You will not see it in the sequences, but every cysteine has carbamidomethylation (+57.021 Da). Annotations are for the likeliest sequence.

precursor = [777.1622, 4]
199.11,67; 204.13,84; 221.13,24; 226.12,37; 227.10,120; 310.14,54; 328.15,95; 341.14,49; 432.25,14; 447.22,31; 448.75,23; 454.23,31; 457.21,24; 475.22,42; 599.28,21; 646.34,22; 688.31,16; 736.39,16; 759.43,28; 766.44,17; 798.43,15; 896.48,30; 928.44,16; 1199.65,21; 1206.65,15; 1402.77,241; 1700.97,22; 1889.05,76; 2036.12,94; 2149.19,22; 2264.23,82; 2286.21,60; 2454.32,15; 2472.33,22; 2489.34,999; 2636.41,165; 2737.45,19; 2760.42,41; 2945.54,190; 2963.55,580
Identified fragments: 204.13 y2 +GK, 432.25 y4 +LD, 646.34 y6 +DV, 759.43 y7 +L, 896.48 y8 +H, 448.75 y8(2+), 1206.65 y12, 1402.77 y14 +PV, 1700.97 y17 +GLK, 1889.05 y19 +ST, 2036.12 y20 +F, 2149.19 y21 +I, 2264.23 y22 +D, 2489.34 y24 +PQ, 2636.41 y25 +F, 2737.45 y26 +T, 2963.55 y28 +PE, 2472.33 y24-NH3, 2945.54 y28-H2O, 599.28 b6-H2O, 199.11 internal PE-CO, 226.12 internal PQ, 227.10 internal PE, 310.14 internal PET-H2O, 328.15 internal PET, 341.14 internal PQD, 454.23 internal PQDI, 475.22 internal PETF
Candidate peptides:
  AAPETFPQDIFSTGLKPVGGPVHLDVLDGK 99%
Modifications: none
Calculated monoisotopic mass: 3104.6183 Da
Explained intensity: 92%
Backbone bonds with an ion: 16 of 29
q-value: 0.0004
Protein: MAP7 domain-containing protein 2 (Map7d2, A2AG50)
Residues: 653-682
Species: Mus musculus
Order taken from the database: P3-E4, P7-Q8, S12-T13, G14-K16, P17-V18, G19-V22, D25-V26, L27-D28, G29-K30

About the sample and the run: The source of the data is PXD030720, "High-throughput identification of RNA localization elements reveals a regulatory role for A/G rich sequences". Sample source (organism): Mus musculus. The study identifies RNA sequence elements in mouse 3′ UTRs that direct transcripts to neurites, using a massively parallel reporter assay in neuronal cell lines. Proteins binding the identified localization elements were found by pull-down with desthiobiotinylated RNA probes from lysates of differentiated CAD or N2a cells, followed by LC-MS/MS. Sample conditions: material: RNA pull-down eluate from differentiated neuronal cell lysate; extract: desthiobiotinylated RNA affinity purification. Enzyme used for proteolysis: trypsin. The measurements were made on Q Exactive HF. Fragments with a clear isotope pattern were recalculated as singly charged ions.